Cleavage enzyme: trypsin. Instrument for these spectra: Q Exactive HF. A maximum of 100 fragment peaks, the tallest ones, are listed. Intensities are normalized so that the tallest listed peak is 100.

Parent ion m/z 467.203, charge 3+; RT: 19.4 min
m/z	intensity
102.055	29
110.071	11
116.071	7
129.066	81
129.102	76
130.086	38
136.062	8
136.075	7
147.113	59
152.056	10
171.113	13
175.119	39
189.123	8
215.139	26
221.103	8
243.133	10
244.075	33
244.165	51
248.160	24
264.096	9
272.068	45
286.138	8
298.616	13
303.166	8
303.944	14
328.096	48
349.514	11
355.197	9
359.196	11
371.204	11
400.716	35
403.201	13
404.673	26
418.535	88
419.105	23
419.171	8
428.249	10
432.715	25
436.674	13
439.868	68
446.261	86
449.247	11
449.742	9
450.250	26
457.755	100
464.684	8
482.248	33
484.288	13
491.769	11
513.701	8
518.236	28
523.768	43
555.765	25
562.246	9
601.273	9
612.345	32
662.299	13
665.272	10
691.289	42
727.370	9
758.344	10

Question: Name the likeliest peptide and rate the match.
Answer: EC(cam)M(ox)VM(ox)RDPTTK (prob. 99%)

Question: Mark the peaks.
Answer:
- 102.06: a1+
- 116.07: y2-NH3++
- 129.10: y1-H2O+
- 130.09: y1-NH3+
- 147.11: y1+
- 248.16: y2+
- 272.07: b2-H2O+
- 359.20: y6++
- 400.72: y7-CH4SO++
- 419.11: b3-H2O+
- 419.17: internal M(ox)RD
- 428.25: y4-H2O+
- 432.72: y7++
- 446.26: y4+
- 450.25: y8-CH4SO++
- 482.25: y8++
- 518.24: internal VM(ox)RD
- 523.77: y9-CH4SO++
- 555.77: y9++